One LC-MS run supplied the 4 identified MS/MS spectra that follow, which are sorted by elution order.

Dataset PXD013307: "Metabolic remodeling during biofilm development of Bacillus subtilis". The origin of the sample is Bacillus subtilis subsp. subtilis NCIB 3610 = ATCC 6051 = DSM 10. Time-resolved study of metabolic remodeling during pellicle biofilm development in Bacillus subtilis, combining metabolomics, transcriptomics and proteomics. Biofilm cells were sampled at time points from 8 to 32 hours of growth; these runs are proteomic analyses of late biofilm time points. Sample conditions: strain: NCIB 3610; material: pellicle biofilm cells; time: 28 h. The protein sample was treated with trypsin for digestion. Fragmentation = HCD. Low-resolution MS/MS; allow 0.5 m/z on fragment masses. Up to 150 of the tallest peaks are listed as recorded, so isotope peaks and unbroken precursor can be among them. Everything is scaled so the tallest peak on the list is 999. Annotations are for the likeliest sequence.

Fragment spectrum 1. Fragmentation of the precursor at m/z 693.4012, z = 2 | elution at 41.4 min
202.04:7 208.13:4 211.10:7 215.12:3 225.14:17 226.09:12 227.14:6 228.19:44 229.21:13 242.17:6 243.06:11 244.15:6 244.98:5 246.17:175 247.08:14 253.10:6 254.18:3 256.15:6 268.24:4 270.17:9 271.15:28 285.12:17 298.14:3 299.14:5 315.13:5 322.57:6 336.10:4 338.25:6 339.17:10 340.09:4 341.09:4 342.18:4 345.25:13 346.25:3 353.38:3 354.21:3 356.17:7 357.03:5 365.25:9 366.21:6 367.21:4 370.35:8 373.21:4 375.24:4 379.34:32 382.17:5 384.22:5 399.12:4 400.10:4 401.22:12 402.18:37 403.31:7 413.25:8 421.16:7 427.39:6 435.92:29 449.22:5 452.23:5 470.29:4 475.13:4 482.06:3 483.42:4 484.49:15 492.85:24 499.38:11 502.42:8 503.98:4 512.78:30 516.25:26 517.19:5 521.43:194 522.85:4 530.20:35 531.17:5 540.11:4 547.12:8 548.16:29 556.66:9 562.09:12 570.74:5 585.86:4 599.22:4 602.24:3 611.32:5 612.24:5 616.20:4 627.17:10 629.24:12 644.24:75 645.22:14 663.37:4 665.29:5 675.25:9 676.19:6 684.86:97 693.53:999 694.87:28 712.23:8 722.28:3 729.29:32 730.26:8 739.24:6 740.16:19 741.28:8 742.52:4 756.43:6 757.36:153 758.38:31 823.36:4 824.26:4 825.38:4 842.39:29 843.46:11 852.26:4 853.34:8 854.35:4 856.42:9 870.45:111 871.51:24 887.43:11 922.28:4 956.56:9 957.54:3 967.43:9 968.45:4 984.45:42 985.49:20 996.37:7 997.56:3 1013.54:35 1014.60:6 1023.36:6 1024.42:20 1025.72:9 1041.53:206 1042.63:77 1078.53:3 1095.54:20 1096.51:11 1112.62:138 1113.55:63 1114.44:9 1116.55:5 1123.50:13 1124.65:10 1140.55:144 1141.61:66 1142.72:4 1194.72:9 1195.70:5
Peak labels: y2-H2O at 228.19; a2 at 242.17; y2 at 246.17; b2-NH3 at 253.10; b2 at 270.17; y3 at 345.25; a3 at 373.21; b6(2+) at 379.34; b3 at 401.22; y4 at 402.18; y4 iso1 at 403.31; b7(2+) at 435.92; b8(2+) at 492.85; y5 at 516.25; y5 iso1 at 517.19; b9(2+) at 521.43; b4 at 530.20; b4 iso1 at 531.17; b5-NH3 at 627.17; y6 at 629.24; b5 at 644.24; b5 iso1 at 645.22; b6-H2O at 739.24; b6 at 757.36; b6 iso1 at 758.38; a7 at 842.39; y8 at 856.42; b7 at 870.45; b7 iso1 at 871.51; b8 at 984.45; y9 at 985.49; a9 at 1013.54; b9-NH3 at 1024.42; b9 at 1041.53; b9 iso1 at 1042.63; y10 at 1116.55; b10-NH3 at 1123.50; b10-NH3 iso1 at 1124.65; b10 at 1140.55; b10 iso1 at 1141.61
Best match: RIMENLLNGVVK (0.99)
PTMs: none
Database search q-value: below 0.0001
Stretches of unproven order: R1-I2, V11-K12

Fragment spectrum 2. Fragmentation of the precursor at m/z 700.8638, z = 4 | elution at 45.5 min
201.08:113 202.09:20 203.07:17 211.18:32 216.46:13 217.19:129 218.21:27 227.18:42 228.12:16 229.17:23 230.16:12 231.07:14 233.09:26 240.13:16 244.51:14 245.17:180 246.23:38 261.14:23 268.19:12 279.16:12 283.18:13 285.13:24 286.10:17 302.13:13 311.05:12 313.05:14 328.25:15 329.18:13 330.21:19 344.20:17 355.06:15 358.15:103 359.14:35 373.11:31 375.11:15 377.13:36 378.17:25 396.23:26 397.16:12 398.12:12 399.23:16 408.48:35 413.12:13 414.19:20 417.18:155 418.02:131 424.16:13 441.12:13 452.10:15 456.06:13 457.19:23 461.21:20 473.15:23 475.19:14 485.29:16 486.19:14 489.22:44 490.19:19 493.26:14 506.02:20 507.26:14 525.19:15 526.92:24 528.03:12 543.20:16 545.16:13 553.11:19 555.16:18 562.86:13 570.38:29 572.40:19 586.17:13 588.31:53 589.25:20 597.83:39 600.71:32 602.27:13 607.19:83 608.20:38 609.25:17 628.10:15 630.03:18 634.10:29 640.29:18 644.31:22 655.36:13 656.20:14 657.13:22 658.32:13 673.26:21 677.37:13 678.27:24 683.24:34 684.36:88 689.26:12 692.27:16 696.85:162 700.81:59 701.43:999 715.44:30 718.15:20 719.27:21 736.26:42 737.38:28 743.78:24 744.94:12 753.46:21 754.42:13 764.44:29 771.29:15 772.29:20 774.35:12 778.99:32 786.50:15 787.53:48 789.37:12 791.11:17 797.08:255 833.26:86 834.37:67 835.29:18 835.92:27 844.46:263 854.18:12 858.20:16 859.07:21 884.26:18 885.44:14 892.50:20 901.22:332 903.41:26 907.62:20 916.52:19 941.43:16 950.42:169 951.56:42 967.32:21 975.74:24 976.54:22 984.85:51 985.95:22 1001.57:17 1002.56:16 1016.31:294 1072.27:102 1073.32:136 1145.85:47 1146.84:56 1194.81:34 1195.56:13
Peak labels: a2 at 201.08; b2-H2O at 211.18; b2 at 229.17; y3 at 377.13; b4 at 414.19; y7(2+) at 417.18; y4-NH3 at 489.22; y4-NH3 iso1 at 490.19; y15(3+) at 600.71; y5 at 607.19; y5 iso1 at 608.20; y6 at 736.26; y19(3+) at 764.44; y7 at 833.26; y16(2+) at 950.42; b17(2+) at 984.85; b9 at 1001.57; y18(2+) at 1072.27; y19(2+) at 1145.85
Best match: EVGKPFIMVINSVRPYHPETEAMR (0.99)
PTMs: none
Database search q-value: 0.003
Stretches of unproven order: E1-V2, G3-K4, I7-M8, I10-H17, T20-E21, A22-R24

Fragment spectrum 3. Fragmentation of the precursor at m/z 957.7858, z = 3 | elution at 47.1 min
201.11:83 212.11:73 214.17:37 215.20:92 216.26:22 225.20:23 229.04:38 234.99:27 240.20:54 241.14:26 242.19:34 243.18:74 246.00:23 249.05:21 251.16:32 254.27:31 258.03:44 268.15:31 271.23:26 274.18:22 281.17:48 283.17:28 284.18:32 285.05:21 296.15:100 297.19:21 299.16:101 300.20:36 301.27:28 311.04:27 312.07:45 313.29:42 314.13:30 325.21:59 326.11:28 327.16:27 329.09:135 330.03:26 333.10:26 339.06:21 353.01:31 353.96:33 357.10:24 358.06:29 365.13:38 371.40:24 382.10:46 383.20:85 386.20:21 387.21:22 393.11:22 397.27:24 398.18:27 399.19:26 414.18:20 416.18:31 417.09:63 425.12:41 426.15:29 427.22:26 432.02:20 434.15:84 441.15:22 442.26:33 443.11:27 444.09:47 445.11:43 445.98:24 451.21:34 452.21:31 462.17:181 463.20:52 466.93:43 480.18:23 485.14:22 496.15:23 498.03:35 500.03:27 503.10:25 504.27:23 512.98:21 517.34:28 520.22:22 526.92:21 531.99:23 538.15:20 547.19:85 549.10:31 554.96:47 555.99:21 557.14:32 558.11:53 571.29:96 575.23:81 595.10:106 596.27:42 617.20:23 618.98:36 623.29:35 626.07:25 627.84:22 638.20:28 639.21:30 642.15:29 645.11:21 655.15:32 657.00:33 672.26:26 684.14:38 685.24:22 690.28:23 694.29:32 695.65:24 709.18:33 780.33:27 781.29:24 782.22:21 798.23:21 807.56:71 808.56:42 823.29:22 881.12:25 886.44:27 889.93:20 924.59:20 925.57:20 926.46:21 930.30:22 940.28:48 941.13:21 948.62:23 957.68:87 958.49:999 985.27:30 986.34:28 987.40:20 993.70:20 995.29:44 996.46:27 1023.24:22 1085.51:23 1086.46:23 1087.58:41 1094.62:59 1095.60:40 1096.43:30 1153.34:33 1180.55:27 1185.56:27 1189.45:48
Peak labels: a2 at 215.20; b2 at 243.18; b3-H2O at 296.15; y2 at 312.07; y3 at 383.20; b5 at 571.29; y5 at 595.10; y5 iso1 at 596.27; y7 at 780.33; y14(2+) at 807.56; y19(2+) at 1094.62
Best match: ELAEQIPNSYIPMQFDNTANPDAHR (0.99)
PTMs: none
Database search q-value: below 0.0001
Stretches of unproven order: E1-L2, A3-Q5, P7-I11, P12-T18, A19-N20, P21-D22, H24-R25

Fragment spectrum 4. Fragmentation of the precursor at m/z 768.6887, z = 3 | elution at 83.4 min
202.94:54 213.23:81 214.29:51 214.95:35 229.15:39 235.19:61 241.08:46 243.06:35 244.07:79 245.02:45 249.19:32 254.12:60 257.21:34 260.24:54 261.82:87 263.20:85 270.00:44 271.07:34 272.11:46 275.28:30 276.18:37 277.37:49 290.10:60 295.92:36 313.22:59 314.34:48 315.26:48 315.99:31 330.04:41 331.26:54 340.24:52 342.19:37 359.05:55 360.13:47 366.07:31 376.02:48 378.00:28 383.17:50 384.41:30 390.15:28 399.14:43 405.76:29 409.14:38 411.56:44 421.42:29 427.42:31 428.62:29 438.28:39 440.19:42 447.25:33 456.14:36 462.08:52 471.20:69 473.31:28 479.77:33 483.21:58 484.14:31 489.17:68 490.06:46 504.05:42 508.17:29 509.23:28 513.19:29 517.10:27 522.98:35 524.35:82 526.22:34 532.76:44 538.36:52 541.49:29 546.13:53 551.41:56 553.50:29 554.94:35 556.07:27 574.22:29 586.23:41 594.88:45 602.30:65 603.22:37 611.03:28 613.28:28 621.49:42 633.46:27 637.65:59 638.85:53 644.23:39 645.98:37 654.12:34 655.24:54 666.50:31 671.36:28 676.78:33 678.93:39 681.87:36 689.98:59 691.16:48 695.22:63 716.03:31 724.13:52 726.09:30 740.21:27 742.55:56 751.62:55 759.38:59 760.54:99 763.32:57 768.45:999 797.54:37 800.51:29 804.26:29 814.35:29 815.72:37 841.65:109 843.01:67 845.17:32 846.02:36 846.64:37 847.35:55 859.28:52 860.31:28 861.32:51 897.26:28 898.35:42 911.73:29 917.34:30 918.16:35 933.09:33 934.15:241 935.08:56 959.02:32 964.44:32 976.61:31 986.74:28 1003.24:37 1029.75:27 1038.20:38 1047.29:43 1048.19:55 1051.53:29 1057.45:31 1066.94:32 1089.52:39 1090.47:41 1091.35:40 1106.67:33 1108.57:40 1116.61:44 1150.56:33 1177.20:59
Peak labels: y2 at 261.82; b10(2+) at 551.41; y10(2+) at 602.30; y6 at 759.38; y14(2+) at 841.65; y18(2+) at 1051.53; y9 at 1089.52
Best match: SDGSYISFDENAC[Carbamidomethyl]VIIRDDK (0.99)
PTMs: carbamidomethylation on C13
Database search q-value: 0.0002
Stretches of unproven order: S1-D2, G3-I6, S7-E10, A12-V14, I15-D18, D19-K20